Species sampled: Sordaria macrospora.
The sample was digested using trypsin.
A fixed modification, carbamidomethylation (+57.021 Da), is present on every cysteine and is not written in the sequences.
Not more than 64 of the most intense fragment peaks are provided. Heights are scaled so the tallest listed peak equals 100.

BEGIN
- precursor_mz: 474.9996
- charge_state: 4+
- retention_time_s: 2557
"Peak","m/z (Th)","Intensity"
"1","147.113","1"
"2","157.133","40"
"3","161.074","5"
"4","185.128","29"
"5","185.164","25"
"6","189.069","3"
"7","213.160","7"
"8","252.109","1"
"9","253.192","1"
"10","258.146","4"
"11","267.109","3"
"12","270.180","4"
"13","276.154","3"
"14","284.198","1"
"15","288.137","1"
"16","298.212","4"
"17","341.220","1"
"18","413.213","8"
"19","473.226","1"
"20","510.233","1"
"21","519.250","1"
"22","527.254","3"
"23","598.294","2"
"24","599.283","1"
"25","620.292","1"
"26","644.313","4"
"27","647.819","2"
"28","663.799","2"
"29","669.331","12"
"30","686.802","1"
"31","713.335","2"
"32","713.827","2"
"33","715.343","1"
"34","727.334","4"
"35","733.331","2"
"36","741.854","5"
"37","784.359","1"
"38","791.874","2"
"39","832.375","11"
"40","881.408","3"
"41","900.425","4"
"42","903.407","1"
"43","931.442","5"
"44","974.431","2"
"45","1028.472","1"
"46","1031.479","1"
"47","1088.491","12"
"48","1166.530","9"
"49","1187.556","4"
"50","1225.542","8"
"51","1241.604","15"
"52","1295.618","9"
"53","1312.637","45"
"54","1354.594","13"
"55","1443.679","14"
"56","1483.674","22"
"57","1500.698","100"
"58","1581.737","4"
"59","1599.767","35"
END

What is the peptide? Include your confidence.
LAIVGMAGRFPDAANHEK - 0.99

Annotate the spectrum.
147.113,y1
157.133,a2
161.074,internal GM-CO
185.128,b2
185.164,internal IV-CO
189.069,internal GM
213.160,internal IV
252.109,internal NH
258.146,y2-H2O
267.109,internal HE
270.180,internal IVG
276.154,y2
284.198,internal AIV
288.137,internal VGM
298.212,b3
341.220,internal AIVG
413.213,y3
510.233,y4-NH3
527.254,y4
598.294,y5
647.819,y12-H2O(2+)
669.331,y6
713.335,y13-H2O(2+)
713.827,y13-NH3(2+)
741.854,y14-H2O(2+)
784.359,y7
791.874,y15-NH3(2+)
881.408,y8
1028.472,y9
1241.604,y11
1295.618,y12-NH3
1312.637,y12
1443.679,y13
1483.674,y14-NH3
1500.698,y14
1599.767,y15

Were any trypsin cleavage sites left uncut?
1 missed, following R9.

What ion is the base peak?
It is y14 at m/z 1500.698: the last 14 residues (GMAGRFPDAANHEK), charge 1+.

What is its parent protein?
Polyketide synthase (SMACR_03130, A0A8S9A1B2), residues 392 to 409.